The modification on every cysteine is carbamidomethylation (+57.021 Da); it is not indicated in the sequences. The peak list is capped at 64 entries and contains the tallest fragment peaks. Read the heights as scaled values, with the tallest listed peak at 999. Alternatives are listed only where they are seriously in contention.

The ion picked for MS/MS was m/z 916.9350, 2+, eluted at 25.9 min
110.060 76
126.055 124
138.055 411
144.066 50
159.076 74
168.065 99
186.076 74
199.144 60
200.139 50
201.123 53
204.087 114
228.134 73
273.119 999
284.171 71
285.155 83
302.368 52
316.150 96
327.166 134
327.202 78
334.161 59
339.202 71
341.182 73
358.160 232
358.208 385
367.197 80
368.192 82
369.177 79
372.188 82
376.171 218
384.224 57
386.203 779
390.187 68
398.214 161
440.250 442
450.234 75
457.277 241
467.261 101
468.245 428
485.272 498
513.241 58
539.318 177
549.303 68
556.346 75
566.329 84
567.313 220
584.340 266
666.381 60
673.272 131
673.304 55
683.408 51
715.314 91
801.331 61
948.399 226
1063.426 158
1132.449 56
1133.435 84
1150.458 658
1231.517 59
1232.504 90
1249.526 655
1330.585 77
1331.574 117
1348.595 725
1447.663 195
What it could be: {"TGNLVVVSDFQCDNHK": 0.99}
Molecular formula: C77H121N23O27S | Explained intensity: 73% | Bonds covered: 13 of 15 | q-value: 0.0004 | Neutral mass: 1831.855 Da | Order not fixed by the main ion series: T1-G2, H15-K16
What each peak is:
  159.076 b2
  199.144 int(VV)
  200.139 int(NL-CO)
  228.134 int(NL)
  273.119 b3
  284.171 y2
  285.155 int(GNL)
  327.202 int(NLV)
  358.208 a4
  368.192 b4-H2O
  369.177 b4-NH3
  384.224 int(GNLV)
  386.203 b4
  398.214 y3
  457.277 a5
  467.261 b5-H2O
  468.245 b5-NH3
  485.272 b5
  513.241 y4
  556.346 a6
  566.329 b6-H2O
  567.313 b6-NH3
  584.340 b6
  666.381 b7-NH3
  673.272 y5
  683.408 b7
  801.331 y6
  948.399 y7
  1063.426 y8
  1132.449 y9-H2O
  1133.435 y9-NH3
  1150.458 y9
  1231.517 y10-H2O
  1232.504 y10-NH3
  1249.526 y10
  1330.585 y11-H2O
  1331.574 y11-NH3
  1348.595 y11
  1447.663 y12

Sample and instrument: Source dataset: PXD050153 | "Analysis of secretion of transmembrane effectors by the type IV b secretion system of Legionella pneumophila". Material from Legionella pneumophila was analysed. Sucrose gradient membrane fractionation into 12 fractions, optional 8 M urea extraction, SDS-PAGE, in-gel trypsin/chymotrypsin digestion; Easy-nLC 1200 reversed phase 57 or 87 min gradient, Q Exactive HF data-dependent HCD. Digest: trypsin. Fragment ions were generated by HCD.